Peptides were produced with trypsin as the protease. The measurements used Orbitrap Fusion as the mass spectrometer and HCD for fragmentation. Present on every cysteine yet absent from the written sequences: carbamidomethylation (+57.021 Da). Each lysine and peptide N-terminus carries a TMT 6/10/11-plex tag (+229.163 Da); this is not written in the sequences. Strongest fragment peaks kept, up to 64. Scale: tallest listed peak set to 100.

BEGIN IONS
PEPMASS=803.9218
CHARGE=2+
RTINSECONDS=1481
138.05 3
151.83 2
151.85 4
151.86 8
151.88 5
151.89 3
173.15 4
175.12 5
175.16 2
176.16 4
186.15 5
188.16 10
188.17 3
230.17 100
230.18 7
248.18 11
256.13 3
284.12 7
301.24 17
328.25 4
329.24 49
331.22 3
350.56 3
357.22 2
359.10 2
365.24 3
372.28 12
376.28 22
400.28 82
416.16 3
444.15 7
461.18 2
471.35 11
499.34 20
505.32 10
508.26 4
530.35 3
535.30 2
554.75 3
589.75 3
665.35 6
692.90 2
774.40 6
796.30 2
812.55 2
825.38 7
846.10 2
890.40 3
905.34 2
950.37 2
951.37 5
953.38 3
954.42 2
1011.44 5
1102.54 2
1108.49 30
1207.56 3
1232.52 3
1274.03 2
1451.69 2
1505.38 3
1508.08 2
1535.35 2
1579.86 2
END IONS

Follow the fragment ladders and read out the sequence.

The precursor is at m/z 803.9218, its charge is 2+, and its neutral mass is 1605.829 Da.

From the C-terminus, the y series, with water plus one proton (19.018) as its origin:
y1 376.28: +357.26 = K(+229.16)
y2 505.32: +129.04 = E
y3 665.35: +160.03 = C(+57.02)
y4 825.38: +160.03 = C(+57.02)
y5 954.42: +129.04 = E
y6 1011.44: +57.02 = G
y7 1108.49: +97.05 = P
y8 1207.56: +99.07 = V
What is left from the last y ion to MH+: 399.28 = perhaps A + V, or G + L/I, after taking off the terminal +229.16 (order unknown)

b ions read from the N-terminal end; the starting point is a proton (1.007):
b1 329.24: +328.23 = V with the terminal +229.16
b2 400.28: +71.04 = A
b3 499.34: +99.06 = V

Record: peptide VAVPGECCEK, matched; mass 1605.826 Da, calculated.

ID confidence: near certain, 99%
Fragment annotation:
- cleaved tag, 230.17
- internal PGE, 284.12
- a1, 301.24
- b1, 329.24
- a2, 372.28
- y1, 376.28
- b2, 400.28
- internal PGEC, 444.15
- a3, 471.35
- b3, 499.34
- y2, 505.32
- y7²⁺, 554.75
- y3, 665.35
- y4, 825.38
- y5, 954.42
- y6, 1011.44
- y7, 1108.49
- y8, 1207.56